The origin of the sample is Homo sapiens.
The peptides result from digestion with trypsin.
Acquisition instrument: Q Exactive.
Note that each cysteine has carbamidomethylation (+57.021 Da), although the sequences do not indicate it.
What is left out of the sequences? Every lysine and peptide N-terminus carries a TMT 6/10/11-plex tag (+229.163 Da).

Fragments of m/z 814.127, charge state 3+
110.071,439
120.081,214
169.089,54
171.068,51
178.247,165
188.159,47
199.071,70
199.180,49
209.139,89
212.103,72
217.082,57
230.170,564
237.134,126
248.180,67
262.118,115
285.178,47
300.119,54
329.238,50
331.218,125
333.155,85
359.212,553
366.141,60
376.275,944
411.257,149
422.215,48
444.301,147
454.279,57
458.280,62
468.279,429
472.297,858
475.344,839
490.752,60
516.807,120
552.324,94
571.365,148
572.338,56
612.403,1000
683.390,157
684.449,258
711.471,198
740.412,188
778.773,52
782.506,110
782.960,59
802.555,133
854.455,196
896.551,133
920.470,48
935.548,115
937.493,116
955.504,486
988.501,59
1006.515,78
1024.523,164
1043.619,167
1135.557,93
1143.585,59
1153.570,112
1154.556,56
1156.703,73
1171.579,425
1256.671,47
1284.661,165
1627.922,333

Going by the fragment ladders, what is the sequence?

For precursor m/z 814.127 and charge 3+: neutral mass 2439.359 Da.

Starting from water plus a proton (19.018), the y series reads from the C-terminus:
y1 376.275: +357.257 = K(+229.16)
y2 475.344: +99.069 = V
y3 612.403: +137.059 = H
y4 711.471: +99.068 = V
y5 782.506: +71.035 = A
y6 896.551: +114.045 = N
y7 1043.619: +147.068 = F
y8 1156.703: +113.084 = L/I
Mass difference, last y ion to MH+: 1283.66 = an open gap

b ions, from the N-terminus, starting at a proton (1.007):
b1 359.212: +358.205 = E with the terminal +229.16
b2 472.297: +113.085 = L/I
b4 683.390: +211.093 = possibly N + P
b5 740.412: +57.022 = G
b6 854.455: +114.043 = N
b7 955.504: +101.049 = T
b9 1171.579: +216.075 = possibly D + T, or E + S
b10 1284.661: +113.082 = L/I

The steps fix EL<211.093>GNT<216.075>LLFNAVHVK, where a mass stands for residues that they leave open. Read L as L or I.

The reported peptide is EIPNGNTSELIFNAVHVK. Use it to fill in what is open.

PN accounts for the 211.093 gap (calc. 211.096).
SE accounts for the 216.075 gap (calc. 216.075).
Calculated mass 2439.353 Da; observed 2439.359 Da.

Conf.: 99%
Matched peaks: imm H at 110.071 | imm F at 120.081 | SE-H2O internal at 199.071 | VH-CO internal at 209.139 | PN internal at 212.103 | SE internal at 217.082 | cleaved tag at 230.170 | VH internal at 237.134 | FN internal at 262.118 | a1 at 331.218 | FNA internal at 333.155 | b1 at 359.212 | y1 at 376.275 | NAVH internal at 422.215 | a2 at 444.301 | b2 at 472.297 | y2 at 475.344 | y3 at 612.403 | b4 at 683.390 | y4 at 711.471 | b5 at 740.412 | y5 at 782.506 | b6 at 854.455 | y6 at 896.551 | b7-H2O at 937.493 | b7 at 955.504 | b8-H2O at 1024.523 | y7 at 1043.619 | a9 at 1143.585 | b9-H2O at 1153.570 | b9-NH3 at 1154.556 | y8 at 1156.703 | b9 at 1171.579 | a10 at 1256.671 | b10 at 1284.661